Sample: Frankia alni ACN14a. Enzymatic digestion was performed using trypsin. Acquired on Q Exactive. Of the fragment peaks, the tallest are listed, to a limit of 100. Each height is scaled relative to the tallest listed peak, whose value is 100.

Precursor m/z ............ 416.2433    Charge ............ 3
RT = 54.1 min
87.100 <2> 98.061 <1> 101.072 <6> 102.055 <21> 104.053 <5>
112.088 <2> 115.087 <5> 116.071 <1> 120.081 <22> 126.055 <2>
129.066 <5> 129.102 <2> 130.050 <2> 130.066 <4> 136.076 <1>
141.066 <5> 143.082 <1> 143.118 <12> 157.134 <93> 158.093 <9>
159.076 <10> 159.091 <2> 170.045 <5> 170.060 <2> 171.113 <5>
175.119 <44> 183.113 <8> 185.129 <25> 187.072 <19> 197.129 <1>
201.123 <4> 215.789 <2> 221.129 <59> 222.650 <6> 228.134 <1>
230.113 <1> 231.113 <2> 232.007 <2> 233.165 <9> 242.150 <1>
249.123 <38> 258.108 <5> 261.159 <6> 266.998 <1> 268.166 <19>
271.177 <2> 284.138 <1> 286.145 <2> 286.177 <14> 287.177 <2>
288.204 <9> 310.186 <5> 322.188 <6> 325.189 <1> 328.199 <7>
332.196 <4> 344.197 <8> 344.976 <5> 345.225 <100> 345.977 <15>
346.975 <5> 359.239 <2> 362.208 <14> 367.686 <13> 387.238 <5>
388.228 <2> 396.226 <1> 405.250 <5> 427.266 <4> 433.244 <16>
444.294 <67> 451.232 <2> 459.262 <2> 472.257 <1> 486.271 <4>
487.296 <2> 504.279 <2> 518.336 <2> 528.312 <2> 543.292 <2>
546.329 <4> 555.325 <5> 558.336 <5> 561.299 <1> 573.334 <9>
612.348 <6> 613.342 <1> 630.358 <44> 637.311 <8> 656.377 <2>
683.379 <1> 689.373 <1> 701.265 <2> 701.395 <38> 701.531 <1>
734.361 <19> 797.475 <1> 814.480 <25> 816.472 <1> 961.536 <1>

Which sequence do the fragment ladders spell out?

Precursor m/z 416.2433 at 3+ works out to 1245.708 Da neutral mass.

In the y series, reading runs from the C-terminus and begins at water plus a proton (19.018):
y1 175.119: +156.101 = R
y2 288.204: +113.085 = L/I
y3 345.225: +57.021 = G
y4 444.294: +99.069 = V
y5 573.334: +129.040 = E
y6 630.358: +57.024 = G
y7 701.395: +71.037 = A
y8 814.480: +113.085 = L/I
Going from the last y ion to the whole peptide (MH+): 432.24 = an unread stretch

b series from the N-terminal end, starting value H+ (1.007):
b2 185.129: +184.122 = a gap, perhaps A + L/I
b3 286.177: +101.048 = T
b4 433.244: +147.067 = F
b5 546.329: +113.085 = L/I

Partial sequence: [184.122 Da]TFLAGEVGLR. Each L may be isoleucine.

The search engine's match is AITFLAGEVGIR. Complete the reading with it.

- AI: calculated 184.121, observed 184.122
Peptide mass: 1245.708 Da (calculated).

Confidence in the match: 99%
Explained peaks: 101.072 -> AG-CO internal, 102.055 -> imm(E), 112.088 -> imm(R-NH3), 120.081 -> imm(F), 129.066 -> AG internal, 143.118 -> GI-CO internal, 157.134 -> a_2, 158.093 -> y_1-NH3, 159.076 -> GE-CO internal, 171.113 -> GI internal, 175.119 -> y_1, 185.129 -> b_2, 187.072 -> GE internal, 221.129 -> TF-CO internal, 222.650 -> y_4++, 231.113 -> TF-H2O internal, 233.165 -> FL-CO internal, 242.150 -> LAG internal, 249.123 -> TF internal, 258.108 -> AGE internal, 261.159 -> FL internal, 268.166 -> b_3-H2O, 271.177 -> y_2-NH3, 286.177 -> b_3, 288.204 -> y_2, 328.199 -> y_3-NH3, 332.196 -> FLA internal, 344.197 -> ITF-H2O internal, 345.225 -> y_3, 362.208 -> ITF internal, 405.250 -> a_4, 427.266 -> y_4-NH3, 433.244 -> b_4, 444.294 -> y_4, 518.336 -> a_5, 546.329 -> b_5, 555.325 -> y_5-H2O, 573.334 -> y_5, 612.348 -> y_6-H2O, 630.358 -> y_6, 656.377 -> b_7-H2O, 683.379 -> y_7-H2O, 701.395 -> y_7, 814.480 -> y_8